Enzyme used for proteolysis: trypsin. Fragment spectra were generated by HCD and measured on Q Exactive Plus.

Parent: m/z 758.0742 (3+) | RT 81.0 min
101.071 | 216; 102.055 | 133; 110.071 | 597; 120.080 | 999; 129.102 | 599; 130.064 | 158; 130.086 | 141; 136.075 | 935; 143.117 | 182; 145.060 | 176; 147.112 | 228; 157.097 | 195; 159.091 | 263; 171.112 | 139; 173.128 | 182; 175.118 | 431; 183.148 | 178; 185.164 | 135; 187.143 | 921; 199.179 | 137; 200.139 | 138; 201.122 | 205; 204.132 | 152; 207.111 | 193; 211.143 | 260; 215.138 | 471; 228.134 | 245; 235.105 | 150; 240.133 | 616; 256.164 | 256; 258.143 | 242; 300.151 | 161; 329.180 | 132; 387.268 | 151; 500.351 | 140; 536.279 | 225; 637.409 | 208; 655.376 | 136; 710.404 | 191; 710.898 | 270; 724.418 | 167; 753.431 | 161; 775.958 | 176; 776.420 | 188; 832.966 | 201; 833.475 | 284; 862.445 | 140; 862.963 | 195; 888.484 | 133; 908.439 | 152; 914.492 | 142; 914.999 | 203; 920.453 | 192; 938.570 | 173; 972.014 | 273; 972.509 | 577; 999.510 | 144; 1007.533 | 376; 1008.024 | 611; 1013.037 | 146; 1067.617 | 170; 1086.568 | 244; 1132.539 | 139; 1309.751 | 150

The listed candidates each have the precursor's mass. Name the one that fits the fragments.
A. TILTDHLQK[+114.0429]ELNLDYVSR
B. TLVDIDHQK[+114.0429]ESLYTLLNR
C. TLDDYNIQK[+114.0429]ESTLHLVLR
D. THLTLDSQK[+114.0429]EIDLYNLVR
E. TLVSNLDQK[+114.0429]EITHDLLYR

TLDDYNIQK[+114.0429]ESTLHLVLR, choice C. Compare the matched b and y ions: 2 for A, 2 for B, 13 for C, 2 for D and 2 for E.

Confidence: probable, 90%
Marked peaks:
m/z 136.075: imm Y
m/z 187.143: a2
m/z 110.071: imm H
m/z 972.509: y15^2+i
m/z 215.138: b2
m/z 175.118: y1
m/z 833.475: y13^2+i
m/z 972.014: y15^2
m/z 710.898: y11-NH3^2
m/z 101.071: imm Q
m/z 637.409: y5
m/z 914.999: y14^2+i
m/z 832.966: y13^2
m/z 710.404: y11-H2O^2
m/z 775.958: y12^2
m/z 938.570: y8
m/z 1067.617: y9
m/z 387.268: y3
m/z 1309.751: y10
m/z 914.492: y14^2
m/z 500.351: y4
m/z 655.376: y10^2
m/z 102.055: imm E